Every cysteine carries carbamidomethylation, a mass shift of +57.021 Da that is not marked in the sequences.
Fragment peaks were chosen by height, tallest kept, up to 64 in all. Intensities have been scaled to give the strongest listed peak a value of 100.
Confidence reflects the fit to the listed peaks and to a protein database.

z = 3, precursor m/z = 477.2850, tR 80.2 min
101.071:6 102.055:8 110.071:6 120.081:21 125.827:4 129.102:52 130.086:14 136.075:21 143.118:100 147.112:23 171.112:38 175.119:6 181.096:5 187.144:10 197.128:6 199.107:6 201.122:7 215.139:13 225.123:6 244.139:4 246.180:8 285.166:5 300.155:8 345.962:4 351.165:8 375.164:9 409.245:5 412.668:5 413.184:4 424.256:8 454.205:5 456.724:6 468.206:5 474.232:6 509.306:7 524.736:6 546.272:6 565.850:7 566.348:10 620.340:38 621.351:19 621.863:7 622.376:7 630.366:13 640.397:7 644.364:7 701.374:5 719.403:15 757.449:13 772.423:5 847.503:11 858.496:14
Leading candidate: AVELGLKVPNYVK (prob. 99%)
Chemical formula: C67H112N16O18
Calculated monoisotopic mass: 1428.8341 Da
Error: -0.6 ppm
Intensity explained: 63%
Bonds covered: 9 of 12
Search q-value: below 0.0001
From protein: Aconitate hydratase (BATR1942_07030, A0ABM5LX00)
Position in protein: 468-480
Precursor neutral mass: 1428.833 Da
Assigned peaks: y1 (147.112), y2 (246.180), y3 (409.245), y5 (620.340), y6 (719.403), y7 (847.503), y7²⁺ (424.256), y9²⁺ (509.306), y10²⁺ (565.850), y11²⁺ (630.366), b2 (171.112), b3 (300.155), y1-H2O (129.102), y1-NH3 (130.086), y11-NH3²⁺ (621.863), a2 (143.118), int. VP (197.128), int. PNY (375.164), int. VPNY (474.232), Imm-E (102.055), Imm-Y (136.075)

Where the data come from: In terms of species, the sample is from Bacillus atrophaeus ATCC 9372. The sample: strain: ATCC 9372; material: spores; extract: SDS-PAGE single band, trypsin digest. The protease here was trypsin. Analysis was carried out on Q Exactive HF.